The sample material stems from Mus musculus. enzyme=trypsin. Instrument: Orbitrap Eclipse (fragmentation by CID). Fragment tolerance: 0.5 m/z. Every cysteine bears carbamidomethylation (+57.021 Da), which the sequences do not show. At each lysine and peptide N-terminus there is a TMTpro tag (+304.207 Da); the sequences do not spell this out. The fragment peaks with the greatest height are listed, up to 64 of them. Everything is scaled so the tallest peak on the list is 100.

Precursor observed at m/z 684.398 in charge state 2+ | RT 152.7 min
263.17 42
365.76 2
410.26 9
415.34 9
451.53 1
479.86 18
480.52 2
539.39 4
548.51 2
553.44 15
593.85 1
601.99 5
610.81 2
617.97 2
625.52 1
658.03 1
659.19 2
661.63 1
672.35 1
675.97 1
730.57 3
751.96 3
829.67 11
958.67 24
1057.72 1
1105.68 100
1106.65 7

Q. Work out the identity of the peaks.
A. 263.17 -> y2+, 410.26 -> y3+, 539.39 -> y4+, 730.57 -> b4+, 829.67 -> b5+, 958.67 -> b6+, 1105.68 -> b7+, 1106.65 -> b7+ isotope

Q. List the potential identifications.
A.
- ILQAVEFPF (firm)

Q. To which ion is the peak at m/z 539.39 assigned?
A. It is y4+ at m/z 539.39: the last 4 residues (EFPF), charge 1+.